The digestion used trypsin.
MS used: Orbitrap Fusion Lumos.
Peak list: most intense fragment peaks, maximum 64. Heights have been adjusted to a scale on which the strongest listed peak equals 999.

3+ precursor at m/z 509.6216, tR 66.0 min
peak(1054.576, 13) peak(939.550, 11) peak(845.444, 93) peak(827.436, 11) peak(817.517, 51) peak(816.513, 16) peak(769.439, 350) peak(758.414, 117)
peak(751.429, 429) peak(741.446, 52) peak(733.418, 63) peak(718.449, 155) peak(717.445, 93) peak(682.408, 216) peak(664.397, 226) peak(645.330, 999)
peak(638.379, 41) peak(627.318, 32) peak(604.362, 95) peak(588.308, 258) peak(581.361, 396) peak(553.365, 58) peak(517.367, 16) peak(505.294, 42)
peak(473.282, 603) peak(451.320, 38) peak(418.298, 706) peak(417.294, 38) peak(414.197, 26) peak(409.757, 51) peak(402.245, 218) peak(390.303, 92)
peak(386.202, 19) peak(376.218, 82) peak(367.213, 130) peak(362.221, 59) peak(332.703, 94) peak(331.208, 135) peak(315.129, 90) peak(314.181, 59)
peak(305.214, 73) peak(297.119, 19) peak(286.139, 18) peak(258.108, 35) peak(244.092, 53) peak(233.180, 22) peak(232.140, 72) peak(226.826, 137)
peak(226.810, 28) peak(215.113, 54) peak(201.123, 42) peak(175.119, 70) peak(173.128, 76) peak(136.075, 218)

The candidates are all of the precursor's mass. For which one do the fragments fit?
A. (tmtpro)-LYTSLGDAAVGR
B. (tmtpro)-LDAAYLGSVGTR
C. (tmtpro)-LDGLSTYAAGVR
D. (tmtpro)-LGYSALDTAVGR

Answer: A

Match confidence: secure, 99%
Marked peaks:
* 136.075 = imm(Y)
* 173.128 = SL-CO internal
* 175.119 = y1
* 201.123 = SL internal
* 215.113 = y2-NH3
* 232.140 = y2
* 244.092 = GDA internal
* 258.108 = DAA internal
* 286.139 = LGD internal
* 305.214 = tag ion
* 314.181 = y3-NH3
* 315.129 = GDAA internal
* 331.208 = y3
* 390.303 = a1
* 402.245 = y4
* 418.298 = b1
* 473.282 = y5
* 553.365 = a2
* 581.361 = b2
* 588.308 = y6
* 627.318 = y7-H2O
* 645.330 = y7
* 664.397 = b3-H2O
* 682.408 = b3
* 741.446 = a4
* 751.429 = b4-H2O
* 758.414 = y8
* 769.439 = b4
* 827.436 = y9-H2O
* 845.444 = y9
* 939.550 = b6
* 1054.576 = b7